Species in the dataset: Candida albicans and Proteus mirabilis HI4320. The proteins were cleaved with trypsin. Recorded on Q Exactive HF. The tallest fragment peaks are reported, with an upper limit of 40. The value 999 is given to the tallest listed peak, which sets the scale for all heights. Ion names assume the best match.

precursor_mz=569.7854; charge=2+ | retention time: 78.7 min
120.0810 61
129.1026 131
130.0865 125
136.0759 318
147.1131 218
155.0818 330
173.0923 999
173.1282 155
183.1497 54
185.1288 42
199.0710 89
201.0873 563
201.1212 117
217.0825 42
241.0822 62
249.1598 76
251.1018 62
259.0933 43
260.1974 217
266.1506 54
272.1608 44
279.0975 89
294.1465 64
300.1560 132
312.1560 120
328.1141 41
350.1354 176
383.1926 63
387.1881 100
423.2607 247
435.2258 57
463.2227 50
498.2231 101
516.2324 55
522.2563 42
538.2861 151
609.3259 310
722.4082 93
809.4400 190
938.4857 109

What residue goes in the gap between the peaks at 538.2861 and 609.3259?
A residue mass of 71.0371, that of alanine (A), matches the observed gap of 71.0398.

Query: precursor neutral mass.
1137.556 Da, i.e. (m/z − 1.00728) × 2.

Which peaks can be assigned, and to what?
* 147.1131 = y1 +K
* 260.1974 = y2 +L
* 423.2607 = y3 +Y
* 538.2861 = y4 +D
* 609.3259 = y5 +A
* 722.4082 = y6 +L
* 809.4400 = y7 +S
* 938.4857 = y8 +E
* 201.0873 = b2 +AE
* 129.1026 = y1-H2O
* 130.0865 = y1-NH3
* 173.0923 = a2
* 185.1288 = internal LA
* 199.0710 = internal ES-H2O
* 217.0825 = internal ES
* 241.0822 = internal EE-H2O
* 251.1018 = internal DY-CO
* 259.0933 = internal EE
* 272.1608 = internal SLA
* 279.0975 = internal DY
* 300.1560 = internal LAD
* 350.1354 = internal ADY
* 387.1881 = internal SLAD
* 463.2227 = internal LADY
* 136.0759 = immonium Y

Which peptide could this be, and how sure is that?
AEESLADYLK (prob. 99%)

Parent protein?
Carbamoyl phosphate synthase small chain (carA, B4F2U0, Proteus mirabilis), residues 94 to 103.

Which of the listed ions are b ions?
b2.